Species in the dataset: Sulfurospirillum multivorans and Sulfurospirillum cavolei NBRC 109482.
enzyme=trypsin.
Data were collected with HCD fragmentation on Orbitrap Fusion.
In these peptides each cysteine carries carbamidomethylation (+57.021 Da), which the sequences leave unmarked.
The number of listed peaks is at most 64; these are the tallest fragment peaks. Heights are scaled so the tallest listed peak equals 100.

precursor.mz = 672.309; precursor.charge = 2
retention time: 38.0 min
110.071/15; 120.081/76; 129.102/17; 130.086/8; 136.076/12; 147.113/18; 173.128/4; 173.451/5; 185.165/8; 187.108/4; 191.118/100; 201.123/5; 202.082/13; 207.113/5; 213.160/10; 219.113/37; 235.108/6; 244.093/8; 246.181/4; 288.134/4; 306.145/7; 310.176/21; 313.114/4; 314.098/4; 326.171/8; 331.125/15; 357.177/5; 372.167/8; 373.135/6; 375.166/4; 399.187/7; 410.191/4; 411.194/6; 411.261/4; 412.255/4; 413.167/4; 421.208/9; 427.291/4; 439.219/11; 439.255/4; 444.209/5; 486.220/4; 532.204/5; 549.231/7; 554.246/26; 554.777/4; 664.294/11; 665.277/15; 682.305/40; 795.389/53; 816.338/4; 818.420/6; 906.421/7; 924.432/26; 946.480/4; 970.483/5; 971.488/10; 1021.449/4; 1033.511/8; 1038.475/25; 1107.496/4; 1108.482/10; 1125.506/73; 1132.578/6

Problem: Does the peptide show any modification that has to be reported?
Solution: No, none to report.

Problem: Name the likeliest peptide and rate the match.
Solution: AFSNEIQDEYK
Certainty: 0.99
Lower-ranked matches: none close

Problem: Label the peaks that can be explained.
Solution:
imm(F) 120.08
y1-H2O 129.10
y1-NH3 130.09
imm(Y) 136.08
y1 147.11
a2 191.12
internal SN 202.08
internal FS-CO 207.11
b2 219.11
internal FS 235.11
internal NE 244.09
b3-H2O 288.13
b3 306.15
y2 310.18
internal SNE-H2O 313.11
internal SNE 331.13
internal NEI 357.18
internal QDE 373.14
y3-H2O 421.21
y3 439.22
internal SNEI 444.21
internal EIQD 486.22
b5-NH3 532.20
b5 549.23
y4 554.25
y5-H2O 664.29
y5-NH3 665.28
y5 682.31
y6 795.39
y7-H2O 906.42
y7 924.43
y8-NH3 1021.45
y8 1038.48
y9-H2O 1107.50
y9-NH3 1108.48
y9 1125.51

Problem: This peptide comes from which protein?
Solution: DNA-directed RNA polymerase subunit beta (rpoB, A0AA86AJL6, Sulfurospirillum multivorans), residues 1033 to 1043.

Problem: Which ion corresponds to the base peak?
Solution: The annotation at m/z 191.118 is a2, which stands for the first 2 residues (AF), charge 1+, minus CO.

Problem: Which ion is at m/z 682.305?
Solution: The identity of the m/z 682.305 peak is y5: the last 5 residues (QDEYK), charge 1+.

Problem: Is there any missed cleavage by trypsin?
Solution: No.